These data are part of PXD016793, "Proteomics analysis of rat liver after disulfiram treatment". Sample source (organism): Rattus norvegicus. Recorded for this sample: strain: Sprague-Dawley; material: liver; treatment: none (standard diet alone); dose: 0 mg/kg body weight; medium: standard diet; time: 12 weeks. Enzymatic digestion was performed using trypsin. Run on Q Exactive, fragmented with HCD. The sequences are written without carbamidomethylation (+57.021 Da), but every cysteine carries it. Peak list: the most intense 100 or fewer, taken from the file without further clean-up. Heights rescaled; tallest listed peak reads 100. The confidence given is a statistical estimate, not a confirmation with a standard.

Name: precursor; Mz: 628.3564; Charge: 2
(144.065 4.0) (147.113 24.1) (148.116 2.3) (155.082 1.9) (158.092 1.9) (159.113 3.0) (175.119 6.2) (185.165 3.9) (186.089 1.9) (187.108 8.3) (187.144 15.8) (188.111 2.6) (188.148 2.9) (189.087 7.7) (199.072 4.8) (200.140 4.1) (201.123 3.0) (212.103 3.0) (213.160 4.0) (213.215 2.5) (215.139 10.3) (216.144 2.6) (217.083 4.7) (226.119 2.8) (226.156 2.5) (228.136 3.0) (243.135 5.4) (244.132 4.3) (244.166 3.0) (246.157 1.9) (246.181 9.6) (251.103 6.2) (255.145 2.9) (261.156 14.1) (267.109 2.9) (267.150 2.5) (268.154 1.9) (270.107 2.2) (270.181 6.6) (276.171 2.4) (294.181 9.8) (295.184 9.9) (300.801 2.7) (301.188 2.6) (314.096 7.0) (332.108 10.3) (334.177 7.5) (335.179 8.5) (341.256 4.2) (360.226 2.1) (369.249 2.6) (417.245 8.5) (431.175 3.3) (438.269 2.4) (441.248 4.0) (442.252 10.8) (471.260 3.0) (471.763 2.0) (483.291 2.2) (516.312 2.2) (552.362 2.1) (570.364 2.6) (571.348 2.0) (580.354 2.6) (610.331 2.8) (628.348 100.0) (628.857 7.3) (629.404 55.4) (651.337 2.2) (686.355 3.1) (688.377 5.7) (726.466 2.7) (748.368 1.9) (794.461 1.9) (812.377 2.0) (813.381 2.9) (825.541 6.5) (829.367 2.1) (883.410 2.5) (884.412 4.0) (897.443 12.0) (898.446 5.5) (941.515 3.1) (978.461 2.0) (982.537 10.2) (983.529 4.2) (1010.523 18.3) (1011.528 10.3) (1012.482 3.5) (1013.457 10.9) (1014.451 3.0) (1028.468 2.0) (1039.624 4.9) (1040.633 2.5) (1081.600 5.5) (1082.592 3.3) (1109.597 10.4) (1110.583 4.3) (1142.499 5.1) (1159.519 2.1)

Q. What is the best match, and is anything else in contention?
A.
- DTDVVRPNIVK [high, 99%]

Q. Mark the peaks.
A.
147.113  y1
148.116  y1 M+1
189.087  a2
199.072  b2-H2O
217.083  b2
246.181  y2
314.096  b3-H2O
332.108  b3
341.256  y3-H2O
431.175  b4
570.364  y5
686.355  b6
726.466  y6
825.541  y7
897.443  b8
898.446  b8 M+1
982.537  a9
1010.523  b9
1011.528  b9 M+1
1039.624  y9
1040.633  y9 M+1
1081.600  a10
1109.597  b10

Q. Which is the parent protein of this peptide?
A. Small ribosomal subunit protein bS6m (Mrps6, F1M6D0), residues 129 to 139.

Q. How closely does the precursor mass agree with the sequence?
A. The m/z calculates to 628.3539, so the error is +4.0 ppm.